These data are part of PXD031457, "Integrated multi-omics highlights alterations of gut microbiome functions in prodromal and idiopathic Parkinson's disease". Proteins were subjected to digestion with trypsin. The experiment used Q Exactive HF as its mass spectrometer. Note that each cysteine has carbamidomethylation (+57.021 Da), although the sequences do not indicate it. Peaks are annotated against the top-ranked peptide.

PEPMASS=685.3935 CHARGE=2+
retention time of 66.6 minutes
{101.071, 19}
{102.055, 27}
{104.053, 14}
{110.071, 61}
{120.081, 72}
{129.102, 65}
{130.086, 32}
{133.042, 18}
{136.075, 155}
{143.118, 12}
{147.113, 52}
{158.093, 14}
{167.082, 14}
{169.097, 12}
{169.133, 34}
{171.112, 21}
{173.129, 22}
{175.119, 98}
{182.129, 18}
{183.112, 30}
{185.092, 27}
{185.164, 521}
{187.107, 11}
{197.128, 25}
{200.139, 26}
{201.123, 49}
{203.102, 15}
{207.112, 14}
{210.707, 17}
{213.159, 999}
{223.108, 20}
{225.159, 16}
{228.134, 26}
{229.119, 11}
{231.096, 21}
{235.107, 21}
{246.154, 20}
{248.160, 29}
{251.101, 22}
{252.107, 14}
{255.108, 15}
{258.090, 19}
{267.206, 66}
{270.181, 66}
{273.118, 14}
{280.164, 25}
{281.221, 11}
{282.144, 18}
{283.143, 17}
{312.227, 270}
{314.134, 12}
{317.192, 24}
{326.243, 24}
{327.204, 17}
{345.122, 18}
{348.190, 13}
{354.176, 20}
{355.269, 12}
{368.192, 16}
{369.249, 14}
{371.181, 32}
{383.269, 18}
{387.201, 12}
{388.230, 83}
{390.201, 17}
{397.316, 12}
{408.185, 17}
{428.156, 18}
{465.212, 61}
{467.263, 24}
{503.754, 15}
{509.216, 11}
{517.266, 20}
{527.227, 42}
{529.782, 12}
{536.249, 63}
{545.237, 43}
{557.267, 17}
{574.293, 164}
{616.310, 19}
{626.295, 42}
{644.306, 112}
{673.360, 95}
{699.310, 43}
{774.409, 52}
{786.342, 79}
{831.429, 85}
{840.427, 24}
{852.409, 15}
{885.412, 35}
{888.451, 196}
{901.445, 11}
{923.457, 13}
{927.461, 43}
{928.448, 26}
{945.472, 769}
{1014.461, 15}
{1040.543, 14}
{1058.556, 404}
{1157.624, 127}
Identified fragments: imm E = 102.055, internal LG-CO = 143.118, y1-NH3 = 158.093, internal LG = 171.112, internal TV-CO = 173.129, y1 = 175.119, internal TV-H2O = 183.112, a2 = 185.164, internal TV = 201.123, b2 = 213.159, internal LGG = 228.134, y2 = 246.154, internal VLG = 270.181, internal GGGT = 273.118, b3 = 312.227, y3 = 317.192, internal LVL = 326.243, internal VLGG = 327.204, y4 = 388.230, y12++ = 529.782, y6-NH3 = 557.267, y6 = 574.293, y7 = 673.360, y8 = 774.409, y9 = 831.429, y10 = 888.451, y11-H2O = 927.461, y11-NH3 = 928.448, y11 = 945.472, y12-H2O = 1040.543, y12 = 1058.556, y13 = 1157.624
Candidates, best first:
  VLVLGGGTVGEAAAR (prob. 99%)
Modified residues: none; Monoisotopic mass: 1368.7725 Da; Error: -0.0 ppm; Bond coverage: 12 of 14; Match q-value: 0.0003; Measured neutral mass: 1368.772 Da; Order not shown by the fragments: V1-L2, G10-E11